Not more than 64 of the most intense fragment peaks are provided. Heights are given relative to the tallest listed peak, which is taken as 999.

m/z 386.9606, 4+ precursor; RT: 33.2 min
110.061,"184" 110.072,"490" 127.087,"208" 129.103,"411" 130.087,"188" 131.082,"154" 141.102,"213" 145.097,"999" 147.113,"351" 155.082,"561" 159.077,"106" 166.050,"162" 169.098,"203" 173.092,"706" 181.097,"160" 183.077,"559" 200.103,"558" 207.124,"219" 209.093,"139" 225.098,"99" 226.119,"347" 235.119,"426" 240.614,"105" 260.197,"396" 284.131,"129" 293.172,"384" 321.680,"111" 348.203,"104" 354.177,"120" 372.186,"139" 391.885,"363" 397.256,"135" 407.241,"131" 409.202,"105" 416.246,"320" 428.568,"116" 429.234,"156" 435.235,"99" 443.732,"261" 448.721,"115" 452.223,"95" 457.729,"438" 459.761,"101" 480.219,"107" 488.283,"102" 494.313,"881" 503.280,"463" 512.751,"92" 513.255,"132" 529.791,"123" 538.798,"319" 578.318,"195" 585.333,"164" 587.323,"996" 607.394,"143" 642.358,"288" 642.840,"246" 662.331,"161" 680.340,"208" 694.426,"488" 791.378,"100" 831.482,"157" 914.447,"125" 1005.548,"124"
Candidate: ATAQPASSHSLPHIK (prob. 0.99)
Mods: none; Calculated mass: 1543.8107 Da; Precursor error: +1.7 ppm; Matched intensity: 72%; Cleavages seen: 12 of 14; From protein: SHC-transforming protein 4 (SHC4, Q6S5L8); Protein's organism: Homo sapiens; Precursor neutral mass: 1543.813 Da; Order taken from the database: A1-T2, A3-Q4
Identified fragments: 145.097 -> a2 | 587.323 -> y11^2 | 494.313 -> y4 | 173.092 -> b2 | 155.082 -> b2-18 | 200.103 -> int AQ | 110.072 -> immonium H | 694.426 -> y6 | 503.280 -> y9^2 | 235.119 -> int PH | 129.103 -> y1-18 | 260.197 -> y2 | 391.885 -> y11^3 | 147.113 -> y1 | 226.119 -> b3-18 | 416.246 -> y7^2 | 538.798 -> y10^2 | 642.840 -> y12-17^2 | 207.124 -> int PH-28 | 141.102 -> int PA-28 | 169.098 -> int PA | 578.318 -> y11-18^2 | 130.087 -> y1-17 | 831.482 -> y7 | 131.082 -> int AS-28 | 607.394 -> y5 | 372.186 -> b4 | 397.256 -> y3 | 407.241 -> y7-18^2 | 1005.548 -> y9 | 529.791 -> y10-18^2 | 354.177 -> b4-18 | 480.219 -> int PASSH | 159.077 -> int AS | 348.203 -> int LPH | 459.761 -> y8^2 | 225.098 -> int SH | 435.235 -> int HSLP

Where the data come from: The sample was sourced from Homo sapiens. Note that fragmentation was by HCD.